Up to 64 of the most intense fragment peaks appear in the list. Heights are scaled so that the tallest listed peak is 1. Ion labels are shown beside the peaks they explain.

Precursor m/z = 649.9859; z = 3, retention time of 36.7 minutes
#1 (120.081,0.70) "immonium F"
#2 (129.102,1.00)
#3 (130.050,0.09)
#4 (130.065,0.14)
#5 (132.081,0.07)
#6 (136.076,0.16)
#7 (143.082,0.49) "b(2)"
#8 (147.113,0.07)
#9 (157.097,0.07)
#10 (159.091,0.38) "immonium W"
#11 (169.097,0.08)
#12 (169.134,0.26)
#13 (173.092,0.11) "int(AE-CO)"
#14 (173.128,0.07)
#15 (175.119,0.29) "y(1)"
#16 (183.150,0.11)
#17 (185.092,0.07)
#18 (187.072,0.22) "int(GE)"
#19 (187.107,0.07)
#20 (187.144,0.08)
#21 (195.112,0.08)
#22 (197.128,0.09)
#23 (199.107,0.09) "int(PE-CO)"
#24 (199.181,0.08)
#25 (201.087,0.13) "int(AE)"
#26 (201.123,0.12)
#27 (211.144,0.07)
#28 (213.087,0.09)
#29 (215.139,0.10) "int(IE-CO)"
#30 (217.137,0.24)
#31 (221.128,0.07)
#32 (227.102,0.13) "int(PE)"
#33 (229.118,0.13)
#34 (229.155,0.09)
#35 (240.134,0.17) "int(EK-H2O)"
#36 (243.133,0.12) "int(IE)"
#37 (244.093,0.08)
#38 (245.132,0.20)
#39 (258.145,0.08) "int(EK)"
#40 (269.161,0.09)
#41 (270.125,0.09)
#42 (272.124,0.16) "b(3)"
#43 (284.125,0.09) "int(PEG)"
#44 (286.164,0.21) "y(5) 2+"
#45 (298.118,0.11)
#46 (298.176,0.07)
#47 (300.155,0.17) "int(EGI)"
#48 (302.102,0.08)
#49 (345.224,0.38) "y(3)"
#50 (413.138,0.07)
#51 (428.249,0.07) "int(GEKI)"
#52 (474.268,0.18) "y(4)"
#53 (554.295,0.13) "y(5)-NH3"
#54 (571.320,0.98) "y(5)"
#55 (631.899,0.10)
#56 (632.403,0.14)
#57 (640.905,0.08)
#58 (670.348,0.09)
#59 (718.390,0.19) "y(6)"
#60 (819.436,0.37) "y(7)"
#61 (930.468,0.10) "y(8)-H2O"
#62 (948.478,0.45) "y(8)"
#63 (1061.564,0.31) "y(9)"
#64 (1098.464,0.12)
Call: AAEWDGEKIETFPEGIR
Reliability: 0.99
Close rivals: none
Intensity explained: 59%
Backbone bonds with an ion: 10 of 16

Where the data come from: Recorded for this sample: organism: Alternaria alternata; material: resting conidia. Proteins were cut into peptides with trypsin. Spectrometer: Q Exactive.